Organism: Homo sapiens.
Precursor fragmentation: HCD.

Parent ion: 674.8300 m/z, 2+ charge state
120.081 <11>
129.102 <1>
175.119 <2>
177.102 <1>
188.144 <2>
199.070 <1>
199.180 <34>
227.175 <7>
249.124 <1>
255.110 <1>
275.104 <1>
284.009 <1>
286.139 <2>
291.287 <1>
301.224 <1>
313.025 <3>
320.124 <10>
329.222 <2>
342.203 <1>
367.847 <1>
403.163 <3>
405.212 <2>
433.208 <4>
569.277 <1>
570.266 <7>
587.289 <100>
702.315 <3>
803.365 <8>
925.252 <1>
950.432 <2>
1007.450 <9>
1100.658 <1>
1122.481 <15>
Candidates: {"LIDGFTDPSNNR": "near certain"}
Calculated mass: 1347.6419 Da; Mass error: +2.6 ppm; Intensity explained: 90%; Backbone bonds with an ion: 7 of 11; Residues whose order the peaks leave open: P8-N11
Peak labels: y5 at 587.289, a2 at 199.180, y10 at 1122.481, Imm-F at 120.081, internal DGF at 320.124, y9 at 1007.450, y7 at 803.365, b2 at 227.175, y5-17 at 570.266, internal IDGF at 433.208, y6 at 702.315, y8 at 950.432, internal IDG at 286.139, y1 at 175.119, internal FT at 249.124, y5-18 at 569.277, b3 at 342.203